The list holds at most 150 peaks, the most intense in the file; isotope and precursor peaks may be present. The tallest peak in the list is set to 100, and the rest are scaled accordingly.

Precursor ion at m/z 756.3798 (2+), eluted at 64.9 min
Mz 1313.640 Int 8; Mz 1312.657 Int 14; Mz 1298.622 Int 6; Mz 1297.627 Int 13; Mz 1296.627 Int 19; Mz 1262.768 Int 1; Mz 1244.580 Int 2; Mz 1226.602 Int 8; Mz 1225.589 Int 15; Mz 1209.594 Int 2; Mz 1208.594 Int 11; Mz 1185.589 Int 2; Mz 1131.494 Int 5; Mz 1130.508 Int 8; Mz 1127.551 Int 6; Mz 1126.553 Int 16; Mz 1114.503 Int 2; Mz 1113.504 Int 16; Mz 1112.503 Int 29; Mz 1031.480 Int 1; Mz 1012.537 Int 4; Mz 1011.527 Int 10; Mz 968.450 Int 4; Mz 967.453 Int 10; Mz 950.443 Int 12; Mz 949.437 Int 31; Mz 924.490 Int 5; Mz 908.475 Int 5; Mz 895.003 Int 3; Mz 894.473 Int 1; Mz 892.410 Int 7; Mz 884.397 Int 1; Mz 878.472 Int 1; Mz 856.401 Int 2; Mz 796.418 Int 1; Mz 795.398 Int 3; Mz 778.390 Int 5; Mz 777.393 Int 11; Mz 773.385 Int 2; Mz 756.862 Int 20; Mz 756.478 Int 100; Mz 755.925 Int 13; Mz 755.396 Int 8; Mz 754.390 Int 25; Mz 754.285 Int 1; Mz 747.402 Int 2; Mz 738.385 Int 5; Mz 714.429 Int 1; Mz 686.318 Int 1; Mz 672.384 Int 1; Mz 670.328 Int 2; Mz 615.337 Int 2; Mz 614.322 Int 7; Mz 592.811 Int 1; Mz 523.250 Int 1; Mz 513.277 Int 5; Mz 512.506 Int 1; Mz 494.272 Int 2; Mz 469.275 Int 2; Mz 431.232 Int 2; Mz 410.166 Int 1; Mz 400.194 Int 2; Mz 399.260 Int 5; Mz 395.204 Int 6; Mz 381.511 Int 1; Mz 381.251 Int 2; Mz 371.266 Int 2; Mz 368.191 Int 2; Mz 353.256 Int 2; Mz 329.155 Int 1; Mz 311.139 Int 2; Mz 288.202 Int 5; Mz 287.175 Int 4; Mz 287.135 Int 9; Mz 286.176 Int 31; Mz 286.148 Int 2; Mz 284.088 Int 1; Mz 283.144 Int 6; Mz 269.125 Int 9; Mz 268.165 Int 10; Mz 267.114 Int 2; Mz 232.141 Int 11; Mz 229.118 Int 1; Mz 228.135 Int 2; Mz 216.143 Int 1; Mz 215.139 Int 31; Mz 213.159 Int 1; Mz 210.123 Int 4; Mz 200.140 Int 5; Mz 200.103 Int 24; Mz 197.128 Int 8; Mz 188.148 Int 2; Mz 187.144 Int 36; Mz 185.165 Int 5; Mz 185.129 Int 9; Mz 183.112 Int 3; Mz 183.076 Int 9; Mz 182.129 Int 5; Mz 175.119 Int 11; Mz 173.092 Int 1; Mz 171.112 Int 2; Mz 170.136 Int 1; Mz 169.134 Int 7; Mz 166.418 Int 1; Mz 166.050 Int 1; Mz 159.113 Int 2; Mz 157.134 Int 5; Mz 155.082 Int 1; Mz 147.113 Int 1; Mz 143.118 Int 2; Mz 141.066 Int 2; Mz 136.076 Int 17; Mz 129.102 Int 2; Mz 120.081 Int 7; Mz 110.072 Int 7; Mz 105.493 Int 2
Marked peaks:
120.081 → immonium F
136.076 → immonium Y
175.119 → y(1)
183.076 → b(2)-NH3
200.103 → b(2)
232.141 → y(2)
269.125 → b(3)-H2O
287.135 → b(3)
368.191 → b(4)-H2O
395.204 → y(3)
431.232 → internal GLP(+15.99)F
494.272 → y(4)
754.390 → y(6)
755.396 → y(6) iso1
924.490 → y(8)
1011.527 → y(9)
1012.537 → y(9) iso1
1126.553 → y(10)
1127.551 → y(10) iso1
1208.594 → y(11)-NH3
1209.594 → y(11)-NH3 iso1
1312.657 → y(12)
Sequence: AQSVDSGLP(+15.99)FVYGR
Estimated confidence: fair, 75%
Precursor neutral mass: 1510.745 Da

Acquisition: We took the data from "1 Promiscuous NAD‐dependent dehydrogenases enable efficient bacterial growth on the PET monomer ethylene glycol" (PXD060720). Material from Paracoccus denitrificans SD1 was analysed. Sample details: material: cells. Enzyme: trypsin. The instrument in this experiment was Orbitrap Exploris 480; ions were fragmented by HCD.